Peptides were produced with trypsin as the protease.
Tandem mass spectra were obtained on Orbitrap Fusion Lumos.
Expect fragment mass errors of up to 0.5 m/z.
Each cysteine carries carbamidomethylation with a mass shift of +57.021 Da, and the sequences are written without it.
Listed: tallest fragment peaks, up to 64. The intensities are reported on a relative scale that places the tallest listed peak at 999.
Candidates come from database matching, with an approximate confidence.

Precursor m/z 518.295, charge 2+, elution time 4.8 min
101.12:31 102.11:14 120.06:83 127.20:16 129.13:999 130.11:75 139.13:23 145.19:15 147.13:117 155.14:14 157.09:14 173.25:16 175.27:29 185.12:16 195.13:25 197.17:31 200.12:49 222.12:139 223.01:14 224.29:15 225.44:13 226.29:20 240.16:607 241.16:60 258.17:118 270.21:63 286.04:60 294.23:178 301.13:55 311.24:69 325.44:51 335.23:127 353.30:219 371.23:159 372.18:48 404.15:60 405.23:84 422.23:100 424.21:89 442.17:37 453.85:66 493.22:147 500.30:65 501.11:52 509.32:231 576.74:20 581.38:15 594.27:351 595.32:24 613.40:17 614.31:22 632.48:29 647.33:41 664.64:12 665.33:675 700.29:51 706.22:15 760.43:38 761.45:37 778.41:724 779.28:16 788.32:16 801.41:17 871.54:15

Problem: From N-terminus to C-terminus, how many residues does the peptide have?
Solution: 9 residues in total.

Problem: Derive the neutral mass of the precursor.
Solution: Subtract 1.00728 from the m/z and multiply the result by 2: 1034.575 Da.

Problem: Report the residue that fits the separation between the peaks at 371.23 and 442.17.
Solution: Here the gap is 70.94, a match for alanine (A) with its residue mass of 71.04.

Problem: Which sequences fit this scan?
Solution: EKLATAQFK
Confidence in the match: firm

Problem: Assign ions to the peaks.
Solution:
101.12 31 unassigned
102.11 14 unassigned
120.06 83 imm F
127.20 16 unassigned
129.13 999 y1-18
130.11 75 unassigned
139.13 23 unassigned
145.19 15 unassigned
147.13 117 y1
155.14 14 unassigned
157.09 14 unassigned
173.25 16 unassigned
175.27 29 unassigned
185.12 16 unassigned
195.13 25 unassigned
197.17 31 unassigned
200.12 49 unassigned
222.12 139 b4^2
223.01 14 unassigned
224.29 15 unassigned
225.44 13 unassigned
226.29 20 unassigned
240.16 607 b2-18
241.16 60 unassigned
258.17 118 b2
270.21 63 unassigned
286.04 60 unassigned
294.23 178 y2
301.13 55 unassigned
311.24 69 unassigned
325.44 51 unassigned
335.23 127 unassigned
353.30 219 b3-18
371.23 159 b3
372.18 48 b3 13C
404.15 60 y3-18
405.23 84 y3-17
422.23 100 y3
424.21 89 b4-18
442.17 37 b4
453.85 66 y8^2
493.22 147 y4
500.30 65 unassigned
501.11 52 unassigned
509.32 231 p-18^2
576.74 20 unassigned
581.38 15 unassigned
594.27 351 y5
595.32 24 y5 13C
613.40 17 unassigned
614.31 22 b6
632.48 29 unassigned
647.33 41 y6-18
664.64 12 unassigned
665.33 675 y6
700.29 51 unassigned
706.22 15 unassigned
760.43 38 y7-18
761.45 37 unassigned
778.41 724 y7
779.28 16 y7 13C
788.32 16 unassigned
801.41 17 unassigned
871.54 15 unassigned

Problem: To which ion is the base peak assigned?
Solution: That peak, m/z 129.13, is y1-18: the last residue (K), charge 1+ after loss of water.

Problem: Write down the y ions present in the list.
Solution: y1, y2, y3, y4, y5, y6, y7 and y8.

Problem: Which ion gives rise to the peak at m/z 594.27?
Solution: m/z 594.27 is assigned as y5, that is, the last 5 residues (TAQFK), charge 1+.

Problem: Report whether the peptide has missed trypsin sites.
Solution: 1 left uncut: after K2.